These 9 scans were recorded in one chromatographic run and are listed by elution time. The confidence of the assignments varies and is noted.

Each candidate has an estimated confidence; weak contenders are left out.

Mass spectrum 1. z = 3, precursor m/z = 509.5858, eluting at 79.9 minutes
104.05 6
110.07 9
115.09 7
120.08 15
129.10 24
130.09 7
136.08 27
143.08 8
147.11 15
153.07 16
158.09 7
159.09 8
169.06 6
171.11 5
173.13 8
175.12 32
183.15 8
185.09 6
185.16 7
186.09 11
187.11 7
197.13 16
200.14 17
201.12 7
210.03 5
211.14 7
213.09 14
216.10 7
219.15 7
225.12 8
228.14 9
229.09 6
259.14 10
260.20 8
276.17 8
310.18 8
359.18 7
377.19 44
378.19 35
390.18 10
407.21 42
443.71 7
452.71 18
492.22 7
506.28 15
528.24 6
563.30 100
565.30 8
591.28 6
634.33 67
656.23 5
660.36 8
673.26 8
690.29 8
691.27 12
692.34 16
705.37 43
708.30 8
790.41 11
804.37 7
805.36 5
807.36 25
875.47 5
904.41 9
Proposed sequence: ANNTSYGLAAGVMTR with an M+1 precursor
Confidence in the match: confident
Lower-ranked matches: none in contention
Annotation:
563.30  y(5)
634.33  y(6)
705.37  y(7)
407.21  y(3)
175.12  y(1)
136.08  immonium Y
506.28  y(4)
691.27  b(7)-NH3
186.09  b(2)
259.14  y(2)-NH3
390.18  y(3)-NH3
228.14  AGV internal
690.29  b(7)-H2O
708.30  b(7)
276.17  y(2)
143.08  AA internal
115.09  AA-CO internal
158.09  a(2)
216.10  NT internal
104.05  immonium M
169.06  b(2)-NH3
229.09  NN internal
171.11  GL internal
875.47  y(9)

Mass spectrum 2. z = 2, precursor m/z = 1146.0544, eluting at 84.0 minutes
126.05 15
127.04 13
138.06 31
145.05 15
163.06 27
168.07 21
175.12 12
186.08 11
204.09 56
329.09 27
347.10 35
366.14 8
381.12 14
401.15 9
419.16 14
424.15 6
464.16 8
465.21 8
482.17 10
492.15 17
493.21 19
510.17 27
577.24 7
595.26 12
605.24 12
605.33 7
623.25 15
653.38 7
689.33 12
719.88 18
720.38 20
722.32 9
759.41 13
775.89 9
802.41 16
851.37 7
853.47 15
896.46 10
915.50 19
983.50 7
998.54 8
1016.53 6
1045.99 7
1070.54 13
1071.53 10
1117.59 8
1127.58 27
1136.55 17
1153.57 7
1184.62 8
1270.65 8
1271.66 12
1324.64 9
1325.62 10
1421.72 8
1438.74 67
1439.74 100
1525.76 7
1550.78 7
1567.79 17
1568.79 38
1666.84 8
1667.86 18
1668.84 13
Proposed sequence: EGC(cam)YIVEPASLSSHGNLSNVR with an M+2 precursor
Confidence in the match: confident
Lower-ranked matches: none in contention
Annotation:
1439.74  y(14) 13C
1438.74  y(14)
1568.79  y(15) 13C
347.10  b(3)
329.09  b(3)-H2O
510.17  b(4)
719.88  y(14)++
1136.55  precursor-NH3++
492.15  b(4)-H2O
1567.79  y(15)
623.25  b(5)
381.12  GC(cam)Y internal
1070.54  y(10)
759.41  y(7)
175.12  y(1)
595.26  a(5)
1271.66  y(12) 13C
605.24  b(5)-H2O
896.46  y(8)
1071.53  y(20)-H2O++
482.17  a(4)
722.32  b(6)
1324.64  y(13)-NH3
775.89  y(15)-NH3++
1666.84  y(16)
1421.72  y(14)-NH3
1270.65  y(12)
983.50  y(9)
851.37  b(7)
1550.78  y(15)-NH3

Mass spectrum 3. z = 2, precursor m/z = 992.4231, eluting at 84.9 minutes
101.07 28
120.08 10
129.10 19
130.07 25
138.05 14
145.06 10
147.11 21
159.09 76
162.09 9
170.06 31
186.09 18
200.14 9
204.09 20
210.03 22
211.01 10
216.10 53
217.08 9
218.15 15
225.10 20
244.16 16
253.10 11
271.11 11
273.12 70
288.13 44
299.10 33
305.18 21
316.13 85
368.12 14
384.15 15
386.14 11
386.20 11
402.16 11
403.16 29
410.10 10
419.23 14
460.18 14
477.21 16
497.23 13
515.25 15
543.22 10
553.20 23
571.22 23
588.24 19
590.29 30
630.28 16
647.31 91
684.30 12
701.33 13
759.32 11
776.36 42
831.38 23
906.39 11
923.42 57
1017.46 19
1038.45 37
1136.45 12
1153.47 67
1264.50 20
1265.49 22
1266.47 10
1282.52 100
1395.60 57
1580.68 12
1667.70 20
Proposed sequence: WESGQIEDDFEGGNNSAK with an M+1 precursor
Confidence in the match: confident
Lower-ranked matches: none in contention
Annotation:
1282.52  y(12)
647.31  y(7)
316.13  b(2)
159.09  immonium W
273.12  SGQ internal
1153.47  y(11)
1395.60  y(13)
923.42  y(9)
288.13  a(2)
776.36  y(8)
1038.45  y(10)
590.29  y(6)
403.16  b(3)
101.07  immonium Q
571.22  b(5)-NH3
1265.49  y(12)-NH3
305.18  y(3)
147.11  y(1)
1667.70  y(16)
1264.50  y(12)-H2O
129.10  y(1)-H2O
588.24  b(5)
186.09  GQ internal
218.15  y(2)
460.18  b(4)
419.23  y(4)
701.33  b(6)
1580.68  y(15)
684.30  b(6)-NH3
1136.45  y(11)-NH3
386.20  SGQI internal
402.16  ESGQ internal
906.39  y(9)-NH3
120.08  immonium F
145.06  SG internal
200.14  y(2)-H2O
217.08  ES internal

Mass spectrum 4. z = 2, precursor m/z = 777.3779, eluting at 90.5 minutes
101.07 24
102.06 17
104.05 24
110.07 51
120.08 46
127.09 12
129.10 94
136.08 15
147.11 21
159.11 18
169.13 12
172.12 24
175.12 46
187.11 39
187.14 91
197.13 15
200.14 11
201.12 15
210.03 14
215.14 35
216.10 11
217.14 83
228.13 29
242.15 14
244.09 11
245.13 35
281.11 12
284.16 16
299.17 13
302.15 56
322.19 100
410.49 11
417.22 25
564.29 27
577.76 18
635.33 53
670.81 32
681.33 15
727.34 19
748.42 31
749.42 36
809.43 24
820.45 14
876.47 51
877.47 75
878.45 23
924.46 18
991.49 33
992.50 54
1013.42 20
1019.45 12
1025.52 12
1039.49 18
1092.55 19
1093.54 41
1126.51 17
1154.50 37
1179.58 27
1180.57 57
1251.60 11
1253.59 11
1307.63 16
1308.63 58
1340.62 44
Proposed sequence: MLGASTDGALAFGNAR with an M+2 precursor
Confidence in the match: fairly confident
Lower-ranked matches: none in contention
Annotation:
217.14  a(2)
877.47  y(9) 13C
1308.63  y(14) 13C
302.15  b(3)
635.33  y(6)
876.47  y(9)
120.08  immonium F
175.12  y(1)
1093.54  y(11) 13C
749.42  y(7) 13C
245.13  b(2)
991.49  y(10)
748.42  y(7)
1179.58  y(12)
564.29  y(5)
417.22  y(4)
104.05  immonium M
1092.55  y(11)
1307.63  y(14)
242.15  LGA internal
244.09  DGA internal
216.10  GAS internal

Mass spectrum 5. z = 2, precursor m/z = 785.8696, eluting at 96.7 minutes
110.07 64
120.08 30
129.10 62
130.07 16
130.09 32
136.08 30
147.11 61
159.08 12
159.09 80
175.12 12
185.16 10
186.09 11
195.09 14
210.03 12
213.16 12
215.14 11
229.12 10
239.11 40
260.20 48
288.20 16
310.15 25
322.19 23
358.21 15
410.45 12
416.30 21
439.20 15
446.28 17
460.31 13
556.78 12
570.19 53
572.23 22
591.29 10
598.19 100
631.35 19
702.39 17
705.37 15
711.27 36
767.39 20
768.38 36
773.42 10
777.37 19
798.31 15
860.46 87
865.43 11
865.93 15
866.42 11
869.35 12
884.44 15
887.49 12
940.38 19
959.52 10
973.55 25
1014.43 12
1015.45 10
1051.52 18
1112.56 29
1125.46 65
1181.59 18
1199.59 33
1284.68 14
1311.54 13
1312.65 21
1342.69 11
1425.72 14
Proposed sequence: C(pyrocam)TTDHISAAGQWLK
Confidence in the match: leaning
Lower-ranked matches: none in contention
Annotation:
598.19  b(5)
860.46  y(8)
159.09  immonium W
1125.46  b(11)
110.07  immonium H
129.10  y(1)-H2O
147.11  y(1)
570.19  a(5)
260.20  y(2)
711.27  b(6)
130.09  y(1)-NH3
973.55  y(9)
631.35  y(5)
940.38  b(9)
446.28  y(3)
702.39  y(6)
798.31  b(7)
1311.54  b(12)
869.35  b(8)
159.08  SA internal
186.09  GQ internal
773.42  y(7)

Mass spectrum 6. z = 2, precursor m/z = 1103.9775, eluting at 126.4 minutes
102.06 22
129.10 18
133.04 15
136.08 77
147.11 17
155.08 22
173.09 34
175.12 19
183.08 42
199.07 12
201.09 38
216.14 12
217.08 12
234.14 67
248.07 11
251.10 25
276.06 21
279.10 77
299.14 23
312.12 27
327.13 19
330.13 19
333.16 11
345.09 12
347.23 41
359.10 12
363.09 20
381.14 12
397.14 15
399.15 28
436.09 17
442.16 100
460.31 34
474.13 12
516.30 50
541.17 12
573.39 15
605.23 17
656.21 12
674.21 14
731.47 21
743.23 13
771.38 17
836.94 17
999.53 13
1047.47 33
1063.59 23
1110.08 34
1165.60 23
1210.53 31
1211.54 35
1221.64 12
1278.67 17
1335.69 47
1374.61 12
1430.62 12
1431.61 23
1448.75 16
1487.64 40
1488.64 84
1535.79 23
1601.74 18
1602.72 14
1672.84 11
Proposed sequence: DYYYIGGYYGAC(cam)NEPLMR with an M+2 precursor
Confidence in the match: confident
Lower-ranked matches: none in contention
Annotation:
442.16  b(3)
1488.64  y(13) 13C
279.10  b(2)
136.08  immonium Y
516.30  y(4)
1487.64  y(13)
1211.54  y(10) 13C
1047.47  y(9)
1210.53  y(10)
251.10  a(2)
102.06  immonium E
175.12  y(1)
605.23  b(4)
133.04  immonium C(cam)
1430.62  y(12)

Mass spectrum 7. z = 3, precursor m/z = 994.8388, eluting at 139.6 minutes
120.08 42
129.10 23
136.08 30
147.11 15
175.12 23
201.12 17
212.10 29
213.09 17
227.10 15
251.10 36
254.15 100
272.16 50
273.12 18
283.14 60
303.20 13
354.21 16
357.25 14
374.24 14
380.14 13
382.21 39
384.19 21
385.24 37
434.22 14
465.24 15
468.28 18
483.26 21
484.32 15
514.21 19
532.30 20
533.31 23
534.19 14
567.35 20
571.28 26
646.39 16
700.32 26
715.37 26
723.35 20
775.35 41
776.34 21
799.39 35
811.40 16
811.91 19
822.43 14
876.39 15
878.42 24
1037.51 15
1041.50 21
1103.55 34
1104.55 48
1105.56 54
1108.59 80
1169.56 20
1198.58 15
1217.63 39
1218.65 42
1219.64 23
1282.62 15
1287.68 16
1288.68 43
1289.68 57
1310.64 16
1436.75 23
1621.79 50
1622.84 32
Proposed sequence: GTLLVTPNAVMFDPDVSDPLVVEHGTEK with an M+2 precursor
Confidence in the match: fairly confident
Lower-ranked matches: none in contention
Annotation:
254.15  b(3)-H2O
1108.59  y(10)
283.14  PNA internal
272.16  b(3)
1621.79  y(15)
120.08  immonium F
382.21  PNAV internal
385.24  b(4)
799.39  y(7)
700.32  y(6)
571.28  y(5)
129.10  y(1)-H2O
384.19  TPNA internal
567.35  b(6)-H2O
514.21  PDVSD internal
811.91  y(15)++ 13C
811.40  y(15)++
1310.64  y(12)
484.32  b(5)
147.11  y(1)
1198.58  y(22)++
465.24  VVEH internal
357.25  a(4)
434.22  y(4)

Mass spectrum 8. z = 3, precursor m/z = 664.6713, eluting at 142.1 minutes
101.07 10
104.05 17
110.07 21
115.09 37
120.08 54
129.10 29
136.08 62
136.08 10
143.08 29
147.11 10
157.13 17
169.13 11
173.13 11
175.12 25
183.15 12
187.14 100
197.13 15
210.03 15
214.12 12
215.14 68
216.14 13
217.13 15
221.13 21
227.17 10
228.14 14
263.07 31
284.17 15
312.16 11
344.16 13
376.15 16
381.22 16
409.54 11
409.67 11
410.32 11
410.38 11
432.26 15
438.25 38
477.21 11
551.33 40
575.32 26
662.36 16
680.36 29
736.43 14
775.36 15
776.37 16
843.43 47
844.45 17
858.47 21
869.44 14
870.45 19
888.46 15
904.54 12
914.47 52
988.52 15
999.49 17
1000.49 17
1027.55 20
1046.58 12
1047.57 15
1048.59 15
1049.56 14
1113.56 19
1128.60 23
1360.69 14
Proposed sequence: AALDM(ox)LTMTLAYELGPHK with an M+1 precursor
Confidence in the match: fairly confident
Lower-ranked matches: AALDMLTM(ox)TLAYELGPHK with an M+1 precursor (doubtful)
The peaks do not settle the modification site.
Annotation for the leading candidate:
136.08  immonium Y
914.47  y(8)
843.43  y(7)
551.33  y(5)
438.25  y(4)
115.09  a(2)
129.10  y(1)-H2O
143.08  b(2)
680.36  y(6)
1128.60  y(10)
110.07  immonium H
1027.55  y(9)
104.05  immonium M
376.15  LDM(ox) internal
381.22  y(3)
662.36  y(6)-H2O
284.17  y(2)
1360.69  y(12)
147.11  y(1)

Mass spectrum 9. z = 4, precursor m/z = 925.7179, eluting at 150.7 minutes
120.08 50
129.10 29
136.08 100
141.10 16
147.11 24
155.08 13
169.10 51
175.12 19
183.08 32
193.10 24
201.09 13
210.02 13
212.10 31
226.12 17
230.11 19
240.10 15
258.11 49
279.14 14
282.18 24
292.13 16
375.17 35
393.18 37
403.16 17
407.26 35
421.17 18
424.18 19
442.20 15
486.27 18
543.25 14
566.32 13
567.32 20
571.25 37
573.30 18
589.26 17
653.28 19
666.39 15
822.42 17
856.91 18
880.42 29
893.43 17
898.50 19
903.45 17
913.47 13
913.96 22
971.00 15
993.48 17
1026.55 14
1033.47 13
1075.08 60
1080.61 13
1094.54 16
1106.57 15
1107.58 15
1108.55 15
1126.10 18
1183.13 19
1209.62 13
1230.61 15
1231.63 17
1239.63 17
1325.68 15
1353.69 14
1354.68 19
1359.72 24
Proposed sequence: EAGYPAIGFSPMNNTPILLHDHNEFLNEAVFLK with an M+1 precursor
Confidence in the match: fairly confident
Lower-ranked matches: none in contention
Annotation:
136.08  immonium Y
1075.08  y(18)++
169.10  PA internal
120.08  immonium F
258.11  b(3)
571.25  b(6)-H2O
393.18  a(4)
407.26  y(3)
183.08  b(2)-H2O
129.10  y(1)-H2O
147.11  y(1)
282.18  PAI internal
230.11  a(3)
573.30  PAIGFS internal
486.27  PAIGF internal
421.17  b(4)
589.26  b(6)
1239.63  y(21)++
403.16  b(4)-H2O
292.13  AGY internal
141.10  PA-CO internal
240.10  b(3)-H2O
1353.69  y(23)++
1026.55  y(17)++
913.47  y(15)++
1080.61  y(9)
201.09  b(2)

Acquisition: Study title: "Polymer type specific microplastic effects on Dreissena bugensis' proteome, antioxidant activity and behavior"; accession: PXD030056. Organism(s): Dreissena rostriformis bugensis. Experimental condition: material: digestive gland. Proteolytic enzyme: trypsin. Run on Q Exactive HF-X.